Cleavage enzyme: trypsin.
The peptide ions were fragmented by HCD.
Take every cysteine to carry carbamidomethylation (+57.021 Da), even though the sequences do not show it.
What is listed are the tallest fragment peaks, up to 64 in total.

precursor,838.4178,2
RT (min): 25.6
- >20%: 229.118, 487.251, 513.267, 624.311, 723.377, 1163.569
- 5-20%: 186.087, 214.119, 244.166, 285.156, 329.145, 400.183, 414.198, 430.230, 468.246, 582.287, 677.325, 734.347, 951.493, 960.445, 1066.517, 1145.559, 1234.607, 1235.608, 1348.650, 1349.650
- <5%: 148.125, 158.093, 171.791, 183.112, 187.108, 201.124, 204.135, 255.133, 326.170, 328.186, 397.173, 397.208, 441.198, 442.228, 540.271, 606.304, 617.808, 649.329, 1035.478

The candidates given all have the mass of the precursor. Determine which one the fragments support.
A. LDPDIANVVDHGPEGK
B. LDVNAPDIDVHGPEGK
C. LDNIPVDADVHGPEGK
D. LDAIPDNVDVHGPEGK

It is B, LDVNAPDIDVHGPEGK.

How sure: 0.99
Peak identities: 158.093 (int. NA-CO) | 186.087 (int. NA) | 187.108 (y2-NH3+) | 201.124 (a2+) | 204.135 (y2+) | 214.119 (int. VN) | 229.118 (b2+) | 285.156 (int. VNA) | 326.170 (int. PDI) | 328.186 (b3+) | 329.145 (int. DVN) | 397.208 (int. APDI) | 400.183 (int. DVNA) | 430.230 (y4+) | 441.198 (int. PDID) | 442.228 (b4+) | 487.251 (y5+) | 513.267 (b5+) | 540.271 (int. PDIDV) | 582.287 (y11++) | 606.304 (y6-H2O+) | 617.808 (y12++) | 624.311 (y6+) | 677.325 (int. PDIDVH) | 723.377 (y7+) | 951.493 (y9+) | 1066.517 (y10+) | 1145.559 (y11-H2O+) | 1163.569 (y11+) | 1234.607 (y12+) | 1235.608 (y12+ 13C) | 1348.650 (y13+)